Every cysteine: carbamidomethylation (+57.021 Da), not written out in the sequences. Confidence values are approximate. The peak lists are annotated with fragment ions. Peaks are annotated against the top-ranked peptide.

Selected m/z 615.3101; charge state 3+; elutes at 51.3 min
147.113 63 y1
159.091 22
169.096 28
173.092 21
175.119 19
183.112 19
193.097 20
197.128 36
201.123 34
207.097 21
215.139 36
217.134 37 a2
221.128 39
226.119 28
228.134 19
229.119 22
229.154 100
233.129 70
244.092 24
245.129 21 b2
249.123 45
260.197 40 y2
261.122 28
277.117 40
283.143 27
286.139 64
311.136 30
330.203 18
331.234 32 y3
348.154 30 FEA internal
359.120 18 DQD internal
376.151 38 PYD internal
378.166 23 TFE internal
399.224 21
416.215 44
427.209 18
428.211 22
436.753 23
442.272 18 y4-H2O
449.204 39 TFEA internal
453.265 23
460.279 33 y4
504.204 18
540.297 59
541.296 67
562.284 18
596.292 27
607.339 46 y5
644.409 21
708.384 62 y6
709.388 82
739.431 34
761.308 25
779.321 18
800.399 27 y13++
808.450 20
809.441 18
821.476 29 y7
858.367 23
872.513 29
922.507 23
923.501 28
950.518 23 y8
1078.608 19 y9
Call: FPYDQDKEITFEAIK - 99%
Elemental formula: C86H126N18O27
Share of listed intensity explained: 29%
Cleavages seen: 10 of 14
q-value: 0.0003
Organism: Madurella mycetomatis
Precursor neutral mass: 1842.908 Da
Order taken from the database: F1-P2, Y3-D6

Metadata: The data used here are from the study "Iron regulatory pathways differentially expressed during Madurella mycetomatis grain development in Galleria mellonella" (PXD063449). The sample was prepared from Madurella mycetomatis. Sample conditions: strain: MM55; material: mycelia; treatment: iron limitation; time: 7 days; medium: iron-deplete yeast nitrogen base with glucose and glutamine, pH 6.5; extract: SDS lysate, FASP tryptic digest. Protease for the digest: trypsin. The fragmentation method was HCD, and the measurements were made on Q Exactive.